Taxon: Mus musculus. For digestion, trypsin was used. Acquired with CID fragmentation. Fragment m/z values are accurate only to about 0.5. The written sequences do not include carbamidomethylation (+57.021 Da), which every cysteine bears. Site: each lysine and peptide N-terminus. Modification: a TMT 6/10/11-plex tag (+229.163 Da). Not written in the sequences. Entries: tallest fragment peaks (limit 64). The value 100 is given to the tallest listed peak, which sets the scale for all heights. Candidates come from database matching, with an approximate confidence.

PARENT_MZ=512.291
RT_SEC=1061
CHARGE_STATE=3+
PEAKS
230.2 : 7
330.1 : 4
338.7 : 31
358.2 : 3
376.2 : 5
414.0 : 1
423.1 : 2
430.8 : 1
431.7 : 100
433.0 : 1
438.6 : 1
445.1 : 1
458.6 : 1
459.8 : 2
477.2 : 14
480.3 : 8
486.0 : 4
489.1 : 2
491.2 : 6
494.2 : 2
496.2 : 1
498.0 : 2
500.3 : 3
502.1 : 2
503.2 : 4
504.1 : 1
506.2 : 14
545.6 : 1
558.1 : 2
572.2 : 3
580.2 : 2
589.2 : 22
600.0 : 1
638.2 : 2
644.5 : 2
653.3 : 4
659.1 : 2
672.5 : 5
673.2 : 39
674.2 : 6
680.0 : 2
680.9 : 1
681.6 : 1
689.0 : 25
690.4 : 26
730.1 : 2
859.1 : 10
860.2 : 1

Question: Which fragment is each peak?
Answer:
- y1, 376.2
- y4^2, 338.7
- y6^2, 431.7
- b3, 558.1
- b4, 673.2
- b5, 730.1
- b6, 859.1
- b8^2, 502.1
- a1, 330.1
- y3 or y9^2, 589.2
- prec-18^3, 506.2
- b4 isotope, 674.2
- b6 isotope, 860.2

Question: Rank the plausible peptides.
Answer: QSLDGESGRK [firm, 99%]